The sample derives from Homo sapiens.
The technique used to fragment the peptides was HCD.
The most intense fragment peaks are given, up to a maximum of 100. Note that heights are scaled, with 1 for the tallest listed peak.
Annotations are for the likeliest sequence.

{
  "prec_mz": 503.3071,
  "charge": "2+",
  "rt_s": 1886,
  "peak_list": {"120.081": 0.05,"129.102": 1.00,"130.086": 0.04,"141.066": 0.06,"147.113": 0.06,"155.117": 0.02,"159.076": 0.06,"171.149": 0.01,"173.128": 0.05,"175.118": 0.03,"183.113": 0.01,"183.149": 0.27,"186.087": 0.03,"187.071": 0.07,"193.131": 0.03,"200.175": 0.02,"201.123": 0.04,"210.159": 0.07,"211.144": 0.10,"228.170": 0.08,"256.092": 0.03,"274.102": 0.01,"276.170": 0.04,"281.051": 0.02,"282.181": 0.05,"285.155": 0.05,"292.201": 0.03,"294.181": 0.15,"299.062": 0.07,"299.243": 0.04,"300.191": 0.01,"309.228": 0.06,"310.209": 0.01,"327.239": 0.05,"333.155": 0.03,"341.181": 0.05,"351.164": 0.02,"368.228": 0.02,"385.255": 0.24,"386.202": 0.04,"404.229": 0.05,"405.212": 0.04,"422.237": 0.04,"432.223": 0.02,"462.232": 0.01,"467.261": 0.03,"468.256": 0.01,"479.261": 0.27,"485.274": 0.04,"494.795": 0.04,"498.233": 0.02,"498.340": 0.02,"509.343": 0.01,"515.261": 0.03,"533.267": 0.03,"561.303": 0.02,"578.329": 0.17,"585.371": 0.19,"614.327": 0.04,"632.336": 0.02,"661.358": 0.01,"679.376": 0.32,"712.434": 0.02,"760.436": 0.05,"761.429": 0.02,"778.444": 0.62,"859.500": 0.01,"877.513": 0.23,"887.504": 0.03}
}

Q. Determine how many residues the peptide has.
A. 9 residues long.

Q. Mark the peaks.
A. 129.102 = y1-H2O | 778.444 = y7 | 679.376 = y6 | 479.261 = y4 | 877.513 = y8 | 578.329 = y5 | 294.181 = y2 | 211.144 = b2-NH3 | 228.170 = b2 | 210.159 = b2-H2O | 147.113 = y1 | 309.228 = b3-H2O | 327.239 = b3 | 285.155 = int. VGQ | 282.181 = int. VVT-H2O | 404.229 = y3-H2O | 173.128 = int. VT-CO | 760.436 = y7-H2O | 120.081 = F immonium | 201.123 = int. VT | 130.086 = y1-NH3 | 276.170 = y2-H2O | 494.795 = prec-NH3++ | 422.237 = y3 | 299.243 = a3 | 386.202 = int. TVGQ | 405.212 = y3-NH3 | 186.087 = int. GQ | 333.155 = int. GQF | 561.303 = y5-NH3 | 432.223 = int. VGQF | 712.434 = b7 | 200.175 = a2 | 509.343 = b5-H2O | 462.232 = y4-NH3 | 859.500 = b8 | 300.191 = int. VVT | 183.113 = int. VT-H2O | 310.209 = b3-NH3

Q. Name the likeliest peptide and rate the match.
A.
- KVVTVGQFK, 99%

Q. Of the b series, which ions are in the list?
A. b2, b3, b7 and b8.